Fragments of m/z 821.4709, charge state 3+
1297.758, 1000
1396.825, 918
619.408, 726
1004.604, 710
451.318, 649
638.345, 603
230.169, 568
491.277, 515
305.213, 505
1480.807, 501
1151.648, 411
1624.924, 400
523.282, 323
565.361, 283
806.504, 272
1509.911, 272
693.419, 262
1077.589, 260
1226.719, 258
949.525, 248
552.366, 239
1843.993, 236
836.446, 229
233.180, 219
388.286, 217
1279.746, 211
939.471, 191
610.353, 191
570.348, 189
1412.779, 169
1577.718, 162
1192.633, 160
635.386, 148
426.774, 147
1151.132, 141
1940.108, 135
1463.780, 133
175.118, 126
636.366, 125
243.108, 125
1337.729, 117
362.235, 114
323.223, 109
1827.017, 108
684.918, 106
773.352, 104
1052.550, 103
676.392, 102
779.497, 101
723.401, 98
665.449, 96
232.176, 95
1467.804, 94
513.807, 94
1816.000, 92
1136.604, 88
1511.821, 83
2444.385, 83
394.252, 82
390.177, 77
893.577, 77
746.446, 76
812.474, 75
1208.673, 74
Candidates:
1. (tmtpro)-W(diox)LSSEIEETK(tmtpro)PAK(tmtpro)	highly likely
Explained intensity: 21%
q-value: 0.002
Source protein: NADH dehydrogenase [ubiquinone] 1 alpha subcomplex subunit 9, mitochondrial (Ndufa9, Q9DC69)
Organism: Mus musculus
Order taken from the database: S4-E5, E7-K10, P11-A12
Annotation: 451.318 y(1)+; 619.408 y(3)+; 1827.017 y(11)+; 1940.108 y(12)+; 523.282 b(1)+; 636.366 b(2)+; 723.401 b(3)+; 939.471 b(5)+; 1052.550 b(6)+; 1843.993 b(10)+; 1816.000 a(10)+; 305.213 whole tag

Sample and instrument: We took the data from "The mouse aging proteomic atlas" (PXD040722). Sampled organism(s): Mus musculus. Sample conditions: strain: C57BL/6J; genotype: wild type; mixed in run: ages 6, 15, 24 and 30 months. The proteins underwent trypsin digestion. The data come from Orbitrap Fusion Lumos.